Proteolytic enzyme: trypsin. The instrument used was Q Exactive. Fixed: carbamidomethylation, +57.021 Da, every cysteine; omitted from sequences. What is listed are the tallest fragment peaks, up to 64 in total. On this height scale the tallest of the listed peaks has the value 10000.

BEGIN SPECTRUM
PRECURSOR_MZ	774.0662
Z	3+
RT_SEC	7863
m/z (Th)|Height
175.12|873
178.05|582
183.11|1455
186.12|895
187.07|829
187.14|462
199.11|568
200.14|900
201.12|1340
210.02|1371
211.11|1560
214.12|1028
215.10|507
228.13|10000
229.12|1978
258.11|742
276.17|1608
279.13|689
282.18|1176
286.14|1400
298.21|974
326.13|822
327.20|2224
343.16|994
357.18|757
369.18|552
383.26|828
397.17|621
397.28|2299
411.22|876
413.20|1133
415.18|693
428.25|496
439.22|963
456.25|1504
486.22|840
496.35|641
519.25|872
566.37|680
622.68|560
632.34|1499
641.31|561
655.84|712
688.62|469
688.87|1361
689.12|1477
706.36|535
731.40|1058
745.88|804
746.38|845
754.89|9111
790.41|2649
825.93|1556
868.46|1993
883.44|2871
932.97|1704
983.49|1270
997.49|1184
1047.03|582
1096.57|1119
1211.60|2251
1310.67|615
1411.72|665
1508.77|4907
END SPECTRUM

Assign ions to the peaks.
175.12 y1, 276.17 y2, 519.25 y4, 632.34 y5, 731.40 y6, 868.46 y7, 983.49 y8, 1096.57 y9, 1211.60 y10, 1310.67 y11, 655.84 y11++, 1411.72 y12, 706.36 y12++, 1508.77 y13, 754.89 y13++, 790.41 y14++, 825.93 y15++, 883.44 y16++, 932.97 y17++, 997.49 y18++, 1047.03 y19++, 228.13 b2, 327.20 b3, 456.25 b4, 745.88 y13-H2O++, 211.11 b2-NH3, 439.22 b4-NH3, 200.14 a2, 428.25 a4, 183.11 TV-H2O internal, 186.12 NV-CO internal, 187.07 DA internal, 199.11 PT internal, 201.12 TV internal, 214.12 NV internal, 215.10 VD internal, 229.12 VE internal, 258.11 DAA internal, 286.14 VDA internal, 343.16 NVE internal, 357.18 LNE internal, 413.20 PTVD internal, 415.18 EVDA internal, 641.31 PTVDLN(deam) internal, 746.38 y13-H2O++ isotope

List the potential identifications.
* LNVEVDAAPTVDLN(deam)HVLNETR (prob. 99%)